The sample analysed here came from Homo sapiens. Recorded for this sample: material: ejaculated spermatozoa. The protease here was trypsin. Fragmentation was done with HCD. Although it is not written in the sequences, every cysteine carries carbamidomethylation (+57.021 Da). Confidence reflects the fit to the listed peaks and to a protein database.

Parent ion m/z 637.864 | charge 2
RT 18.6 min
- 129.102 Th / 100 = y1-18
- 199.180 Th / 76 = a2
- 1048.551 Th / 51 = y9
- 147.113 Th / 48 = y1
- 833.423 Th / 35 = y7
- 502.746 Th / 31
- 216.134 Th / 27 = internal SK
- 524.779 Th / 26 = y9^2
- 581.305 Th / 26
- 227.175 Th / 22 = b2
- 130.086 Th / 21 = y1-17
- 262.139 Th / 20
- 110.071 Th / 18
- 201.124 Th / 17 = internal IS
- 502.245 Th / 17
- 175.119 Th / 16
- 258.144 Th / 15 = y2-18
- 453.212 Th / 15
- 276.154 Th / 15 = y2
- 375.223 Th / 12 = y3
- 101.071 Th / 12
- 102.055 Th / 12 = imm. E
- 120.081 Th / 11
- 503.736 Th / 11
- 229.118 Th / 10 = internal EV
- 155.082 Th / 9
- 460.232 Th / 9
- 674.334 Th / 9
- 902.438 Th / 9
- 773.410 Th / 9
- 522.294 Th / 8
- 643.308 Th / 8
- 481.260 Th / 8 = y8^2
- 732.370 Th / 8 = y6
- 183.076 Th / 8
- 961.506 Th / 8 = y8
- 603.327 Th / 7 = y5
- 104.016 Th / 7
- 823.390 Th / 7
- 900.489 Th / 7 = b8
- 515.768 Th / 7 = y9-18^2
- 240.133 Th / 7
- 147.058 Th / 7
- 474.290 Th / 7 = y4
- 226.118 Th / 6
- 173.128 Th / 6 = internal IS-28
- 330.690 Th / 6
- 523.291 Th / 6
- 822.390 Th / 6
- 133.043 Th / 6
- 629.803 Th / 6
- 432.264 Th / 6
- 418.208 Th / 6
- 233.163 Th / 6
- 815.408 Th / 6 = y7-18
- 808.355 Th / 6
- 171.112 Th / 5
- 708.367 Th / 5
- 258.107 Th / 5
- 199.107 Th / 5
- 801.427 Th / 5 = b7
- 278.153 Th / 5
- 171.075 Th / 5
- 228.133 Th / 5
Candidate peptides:
  LISKTEEVVEK [0.99]
Modifications: none | Theoretical neutral mass: 1273.7129 Da | Intensity explained: 60% | Cleavages seen: 9 of 10 | From protein: Cilia- and flagella-associated protein 58 (CFAP58, Q5T655) | Species: Homo sapiens